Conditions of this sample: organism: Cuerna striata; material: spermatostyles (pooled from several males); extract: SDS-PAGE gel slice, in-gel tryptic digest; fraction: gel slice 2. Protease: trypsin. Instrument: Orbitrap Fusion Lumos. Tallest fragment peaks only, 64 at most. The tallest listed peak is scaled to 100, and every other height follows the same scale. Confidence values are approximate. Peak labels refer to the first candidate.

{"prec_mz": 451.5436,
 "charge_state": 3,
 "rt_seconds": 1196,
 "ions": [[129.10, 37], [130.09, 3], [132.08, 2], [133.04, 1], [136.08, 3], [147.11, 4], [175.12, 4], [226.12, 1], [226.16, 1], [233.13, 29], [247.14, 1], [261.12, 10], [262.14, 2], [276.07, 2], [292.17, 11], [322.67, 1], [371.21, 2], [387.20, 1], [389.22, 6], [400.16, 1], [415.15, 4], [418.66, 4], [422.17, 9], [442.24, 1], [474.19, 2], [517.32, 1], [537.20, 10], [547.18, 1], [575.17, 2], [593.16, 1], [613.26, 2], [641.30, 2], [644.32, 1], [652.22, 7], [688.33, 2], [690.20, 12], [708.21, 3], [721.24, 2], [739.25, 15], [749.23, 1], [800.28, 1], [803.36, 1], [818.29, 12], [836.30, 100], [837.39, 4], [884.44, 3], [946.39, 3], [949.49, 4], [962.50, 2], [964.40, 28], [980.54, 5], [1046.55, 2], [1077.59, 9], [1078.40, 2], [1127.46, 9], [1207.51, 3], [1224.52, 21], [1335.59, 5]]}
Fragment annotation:
m/z 129.10: y1-H2O
m/z 130.09: y1-NH3
m/z 133.04: immonium C(cam)
m/z 136.08: immonium Y
m/z 147.11: y1
m/z 226.16: b2
m/z 233.13: PY-CO internal
m/z 261.12: PY internal
m/z 262.14: y2
m/z 276.07: DC(+57.02) internal
m/z 292.17: YK internal
m/z 371.21: b3-H2O
m/z 389.22: b3
m/z 415.15: PSDD internal
m/z 418.66: y7++
m/z 422.17: y3
m/z 474.19: y8-NH3++
m/z 517.32: b4
m/z 537.20: y4
m/z 575.17: PSDDC(+57.02) internal
m/z 652.22: y5
m/z 688.33: PYKPSD internal
m/z 690.20: PSDDC(+57.02)D internal
m/z 721.24: y6-H2O
m/z 739.25: y6
m/z 818.29: y7-H2O
m/z 836.30: y7
m/z 946.39: y8-H2O
m/z 964.40: y8
m/z 1127.46: y9
m/z 1224.52: y10
Suggested sequence: KPYKPSDDC(+57.02)DK
Certainty: secure, 99%
Formula: C57H89N15O21S; Error: +0.9 ppm; Share of listed intensity explained: 84%; Backbone bonds with an ion: 10 of 10; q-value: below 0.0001; Source protein: DUF4776 domain-containing protein (g.28630, A0A1B6FYN2); Measured neutral mass: 1351.609 Da